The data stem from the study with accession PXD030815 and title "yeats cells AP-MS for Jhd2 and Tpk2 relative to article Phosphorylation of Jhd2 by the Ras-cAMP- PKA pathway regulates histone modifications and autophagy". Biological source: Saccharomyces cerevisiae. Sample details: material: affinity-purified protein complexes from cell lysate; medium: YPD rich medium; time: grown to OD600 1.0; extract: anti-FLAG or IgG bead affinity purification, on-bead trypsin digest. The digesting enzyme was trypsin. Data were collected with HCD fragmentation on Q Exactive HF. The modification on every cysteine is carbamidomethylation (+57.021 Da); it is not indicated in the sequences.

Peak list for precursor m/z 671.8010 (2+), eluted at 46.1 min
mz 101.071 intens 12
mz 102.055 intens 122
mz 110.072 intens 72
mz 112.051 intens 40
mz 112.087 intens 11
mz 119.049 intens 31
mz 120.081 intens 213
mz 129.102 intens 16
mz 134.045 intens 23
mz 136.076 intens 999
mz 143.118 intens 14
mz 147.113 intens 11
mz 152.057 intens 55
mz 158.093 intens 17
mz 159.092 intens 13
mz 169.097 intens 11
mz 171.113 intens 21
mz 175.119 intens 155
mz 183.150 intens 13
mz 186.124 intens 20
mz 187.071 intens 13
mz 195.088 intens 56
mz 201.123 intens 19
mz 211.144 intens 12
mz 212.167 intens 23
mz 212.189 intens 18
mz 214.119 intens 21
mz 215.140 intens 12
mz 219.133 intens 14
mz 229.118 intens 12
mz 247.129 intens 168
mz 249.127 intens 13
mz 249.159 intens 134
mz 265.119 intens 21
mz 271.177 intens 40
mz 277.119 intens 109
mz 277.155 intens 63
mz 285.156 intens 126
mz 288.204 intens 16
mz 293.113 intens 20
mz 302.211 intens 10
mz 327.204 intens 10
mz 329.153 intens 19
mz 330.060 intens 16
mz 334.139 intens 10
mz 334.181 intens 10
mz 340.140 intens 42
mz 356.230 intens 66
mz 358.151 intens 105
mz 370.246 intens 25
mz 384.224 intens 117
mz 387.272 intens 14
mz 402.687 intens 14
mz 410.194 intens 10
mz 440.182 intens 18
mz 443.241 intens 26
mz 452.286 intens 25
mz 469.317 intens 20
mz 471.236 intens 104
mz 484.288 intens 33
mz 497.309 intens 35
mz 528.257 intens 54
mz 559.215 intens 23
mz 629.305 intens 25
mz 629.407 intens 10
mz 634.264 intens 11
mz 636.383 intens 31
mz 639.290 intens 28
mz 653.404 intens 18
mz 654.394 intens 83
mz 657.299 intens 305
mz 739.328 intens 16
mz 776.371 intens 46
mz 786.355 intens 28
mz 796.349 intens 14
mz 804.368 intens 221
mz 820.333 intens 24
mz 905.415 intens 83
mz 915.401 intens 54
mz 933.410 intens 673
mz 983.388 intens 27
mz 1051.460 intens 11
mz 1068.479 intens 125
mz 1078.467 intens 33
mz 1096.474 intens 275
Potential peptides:
  HGYIGEFEYID, 0.99
Theoretical neutral mass: 1341.5877 Da; Intensity explained: 76%; Backbone bonds with an ion: 9 of 10; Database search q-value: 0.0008; Cleavage: one end was not made by the enzyme; Order not fixed by the main ion series: H1-G2
Annotation:
- 134.05: y1
- 247.13: y2
- 410.19: y3
- 195.09: b2
- 358.15: b3
- 471.24: b4
- 528.26: b5
- 657.30: b6
- 329.15: b6^2+
- 804.37: b7
- 402.69: b7^2+
- 933.41: b8
- 1096.47: b9
- 229.12: y2-H2O
- 340.14: b3-H2O
- 639.29: b6-H2O
- 786.36: b7-H2O
- 915.40: b8-H2O
- 1078.47: b9-H2O
- 443.24: a4
- 629.31: a6
- 776.37: a7
- 905.42: a8
- 1068.48: a9
- 143.12: internal-IG-CO
- 171.11: internal-IG
- 187.07: internal-GE
- 249.16: internal-YI-CO
- 265.12: internal-EY-CO
- 277.12: internal-EF
- 277.16: internal-YI
- 293.11: internal-EY
- 334.14: internal-GEF
- 440.18: internal-FEY
- 102.06: imm(E)
- 110.07: imm(H)
- 120.08: imm(F)
- 136.08: imm(Y)